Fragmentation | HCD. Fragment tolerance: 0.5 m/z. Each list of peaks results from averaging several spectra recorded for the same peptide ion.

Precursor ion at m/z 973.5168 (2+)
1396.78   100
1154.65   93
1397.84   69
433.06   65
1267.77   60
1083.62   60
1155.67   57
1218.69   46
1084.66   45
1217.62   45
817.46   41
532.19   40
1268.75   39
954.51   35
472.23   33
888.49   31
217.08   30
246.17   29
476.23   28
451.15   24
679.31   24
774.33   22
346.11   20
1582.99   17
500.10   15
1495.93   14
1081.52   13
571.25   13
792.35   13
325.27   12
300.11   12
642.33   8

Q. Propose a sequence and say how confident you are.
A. DTM(+15.99)SVELAEQQILLLAR
Match probability: 0.99
Other candidates: none close

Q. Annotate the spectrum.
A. 217.08: b2, 246.17: y2, 346.11: b3-H2O, 433.06: b4-H2O, 451.15: b4, 472.23: y4, 532.19: b5-H2O, 679.31: b6, 774.33: b7-H2O, 792.35: b7, 954.51: y8, 1083.62: y9, 1084.66: y9 isotope, 1154.65: y10, 1155.67: y10 isotope, 1267.77: y11, 1268.75: y11 isotope, 1396.78: y12, 1397.84: y12 isotope, 1495.93: y13, 1582.99: y14